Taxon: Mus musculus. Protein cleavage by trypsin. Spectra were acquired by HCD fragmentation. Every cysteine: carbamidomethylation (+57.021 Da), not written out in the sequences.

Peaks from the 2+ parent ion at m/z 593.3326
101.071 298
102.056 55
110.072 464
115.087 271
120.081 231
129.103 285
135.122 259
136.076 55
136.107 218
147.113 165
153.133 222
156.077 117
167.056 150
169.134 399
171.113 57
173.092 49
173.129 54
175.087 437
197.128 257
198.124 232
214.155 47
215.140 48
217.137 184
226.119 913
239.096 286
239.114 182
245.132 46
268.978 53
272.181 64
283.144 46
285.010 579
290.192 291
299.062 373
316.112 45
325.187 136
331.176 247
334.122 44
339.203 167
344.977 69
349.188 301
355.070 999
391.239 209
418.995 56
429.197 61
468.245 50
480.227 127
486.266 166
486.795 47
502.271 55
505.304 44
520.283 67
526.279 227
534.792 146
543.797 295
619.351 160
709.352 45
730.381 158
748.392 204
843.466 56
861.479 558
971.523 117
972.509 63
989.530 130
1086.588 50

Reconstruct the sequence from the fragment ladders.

In neutral form, the 2+ precursor at m/z 593.3326 has a mass of 1184.651 Da.

Series: y; read from: C-terminus; start: water plus a proton (19.018):
y1 153.133: +134.115 = K(+6.02)
y2 290.192: +137.059 = H
y3 391.239: +101.047 = T
y4 520.283: +129.044 = E
y5 619.351: +99.068 = V
y6 748.392: +129.041 = E
y7 861.479: +113.087 = L/I
y8 989.530: +128.051 = Q
y9 1086.588: +97.058 = P
The whole peptide (MH+) lies 99.07 above the last y ion, matching V

b series, reading in from the N-terminus, initial value a proton (1.007):
b2 197.128: +196.121 = tentatively P + V, order unknown
b3 325.187: +128.059 = Q

The peptide assignment is VPQIEVETHK(+6), for which the calculated mass is 1184.650 Da. The ladders do not distinguish L from I.

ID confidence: confident
Peaks accounted for: y7 (861.479); H immonium (110.072); a2 (169.134); Q immonium (101.071); y9²⁺ (543.797); y2 (290.192); y1-H2O (135.122); b2 (197.128); y1 (153.133); y1-NH3 (136.107); y3 (391.239); y6 (748.392); int(PQI) (339.203); y8-H2O²⁺ (486.266); y5 (619.351); y6-H2O (730.381); y9-H2O²⁺ (534.792); b3 (325.187); y8 (989.530); y8-H2O (971.523); y4 (520.283); y2-H2O (272.181); y8-NH3 (972.509); y7-H2O (843.466); y4-H2O (502.271); E immonium (102.056); y9 (1086.588); int(PQIE) (468.245)